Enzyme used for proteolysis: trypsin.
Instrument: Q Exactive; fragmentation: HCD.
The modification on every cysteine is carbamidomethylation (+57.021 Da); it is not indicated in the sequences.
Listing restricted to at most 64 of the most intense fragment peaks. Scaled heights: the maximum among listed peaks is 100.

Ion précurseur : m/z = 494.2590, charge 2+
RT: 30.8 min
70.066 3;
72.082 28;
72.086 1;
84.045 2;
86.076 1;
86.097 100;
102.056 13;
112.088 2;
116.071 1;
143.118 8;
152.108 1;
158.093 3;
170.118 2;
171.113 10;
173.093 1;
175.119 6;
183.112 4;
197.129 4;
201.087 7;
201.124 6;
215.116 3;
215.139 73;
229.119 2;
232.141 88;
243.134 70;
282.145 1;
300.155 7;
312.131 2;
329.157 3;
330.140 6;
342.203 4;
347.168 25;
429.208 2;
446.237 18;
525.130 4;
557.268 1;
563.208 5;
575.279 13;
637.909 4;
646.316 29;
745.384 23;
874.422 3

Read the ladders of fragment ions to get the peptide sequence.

With a charge of 2+, the precursor at m/z 494.2590 amounts to 986.503 Da as a neutral molecule.

y ions, from the C-terminus, starting at water plus a proton (19.018):
y1 175.119: +156.101 = R
y2 232.141: +57.022 = G
y3 347.168: +115.027 = a mass that would fit D
y4 446.237: +99.069 = V
y5 575.279: +129.042 = E
y6 646.316: +71.037 = A
y7 745.384: +99.068 = V
y8 874.422: +129.038 = E
Subtracting the last y ion from MH+: 113.09 = L/I

b series, reading in from the N-terminus, initial value a proton (1.007):
b2 243.134: +242.127 = a gap that fits E + L/I, or K + N (order open)
b3 342.203: +99.069 = V

The steps fix LEVAEV(115.027 Da)GR, where a mass stands for residues that they leave open. L is written for L/I.

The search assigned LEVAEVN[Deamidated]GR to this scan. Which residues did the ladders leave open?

The gap of 115.027 is N[Deamidated], calculated 115.027.
Whole peptide: calculated 986.503 Da, measured 986.503.

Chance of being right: 99%
Annotated peaks: y1 175.119, y2 232.141, y3 347.168, y4 446.237, y5 575.279, y6 646.316, y7 745.384, y8 874.422, b2 243.134, b3 342.203, y1-NH3 158.093, y2-NH3 215.116, y3-H2O 329.157, y3-NH3 330.140, y4-NH3 429.208, y5-H2O 557.268, a2 215.139, int VA-CO 143.118, int VA 171.113, int AE-CO 173.093, int AE 201.087, int EV-CO 201.124, int EV 229.119, int EVA-H2O 282.145, int EVA 300.155, imm V 72.082, imm E-H2O 84.045, imm L/I 86.097, imm E 102.056, imm R-NH3 112.088